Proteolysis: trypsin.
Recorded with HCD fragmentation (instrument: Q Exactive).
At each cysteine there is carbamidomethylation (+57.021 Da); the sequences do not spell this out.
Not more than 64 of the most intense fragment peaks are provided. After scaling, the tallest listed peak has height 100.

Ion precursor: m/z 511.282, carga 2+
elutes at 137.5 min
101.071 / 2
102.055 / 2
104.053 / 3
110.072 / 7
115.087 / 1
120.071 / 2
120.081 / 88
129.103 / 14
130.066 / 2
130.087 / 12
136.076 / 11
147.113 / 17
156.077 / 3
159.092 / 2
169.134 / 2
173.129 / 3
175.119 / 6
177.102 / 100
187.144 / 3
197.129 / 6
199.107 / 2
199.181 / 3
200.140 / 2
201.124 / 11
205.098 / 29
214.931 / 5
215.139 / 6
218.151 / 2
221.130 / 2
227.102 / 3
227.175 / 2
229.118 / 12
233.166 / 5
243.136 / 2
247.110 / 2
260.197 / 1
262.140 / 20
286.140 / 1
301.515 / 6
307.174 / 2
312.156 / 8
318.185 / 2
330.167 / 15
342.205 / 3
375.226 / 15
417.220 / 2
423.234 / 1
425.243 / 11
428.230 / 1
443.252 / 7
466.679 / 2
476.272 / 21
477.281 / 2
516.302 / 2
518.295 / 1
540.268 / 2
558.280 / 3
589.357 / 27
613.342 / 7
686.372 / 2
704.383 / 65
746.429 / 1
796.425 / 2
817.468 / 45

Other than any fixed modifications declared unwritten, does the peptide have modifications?
No reportable modification.

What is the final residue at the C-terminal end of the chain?
That is lysine (K).

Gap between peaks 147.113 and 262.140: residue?
The interval measures 115.027 and matches aspartate (D), residue mass 115.027.

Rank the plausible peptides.
GFIDLTLDK (prob. 99%)

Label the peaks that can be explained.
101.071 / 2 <?>
102.055 / 2 <?>
104.053 / 3 <?>
110.072 / 7 <?>
115.087 / 1 <?>
120.071 / 2 <?>
120.081 / 88 <F immonium>
129.103 / 14 <y1-H2O>
130.066 / 2 <?>
130.087 / 12 <y1-NH3>
136.076 / 11 <?>
147.113 / 17 <y1>
156.077 / 3 <?>
159.092 / 2 <?>
169.134 / 2 <?>
173.129 / 3 <?>
175.119 / 6 <?>
177.102 / 100 <a2>
187.144 / 3 <int. LT-CO>
197.129 / 6 <int. LT-H2O>
199.107 / 2 <?>
199.181 / 3 <?>
200.140 / 2 <?>
201.124 / 11 <int. ID-CO>
205.098 / 29 <b2>
214.931 / 5 <?>
215.139 / 6 <int. LT>
218.151 / 2 <?>
221.130 / 2 <?>
227.102 / 3 <?>
227.175 / 2 <?>
229.118 / 12 <int. ID>
233.166 / 5 <?>
243.136 / 2 <?>
247.110 / 2 <?>
260.197 / 1 <?>
262.140 / 20 <y2>
286.140 / 1 <?>
301.515 / 6 <?>
307.174 / 2 <?>
312.156 / 8 <int. DLT-H2O>
318.185 / 2 <b3>
330.167 / 15 <int. DLT>
342.205 / 3 <int. IDL>
375.226 / 15 <y3>
417.220 / 2 <?>
423.234 / 1 <?>
425.243 / 11 <?>
428.230 / 1 <?>
443.252 / 7 <int. IDLT>
466.679 / 2 <?>
476.272 / 21 <y4>
477.281 / 2 <?>
516.302 / 2 <?>
518.295 / 1 <?>
540.268 / 2 <?>
558.280 / 3 <?>
589.357 / 27 <y5>
613.342 / 7 <?>
686.372 / 2 <y6-H2O>
704.383 / 65 <y6>
746.429 / 1 <?>
796.425 / 2 <?>
817.468 / 45 <y7>

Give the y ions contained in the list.
y1, y2, y3, y4, y5, y6 and y7.

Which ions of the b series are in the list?
b2 and b3.

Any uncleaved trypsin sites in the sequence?
No missed cleavages.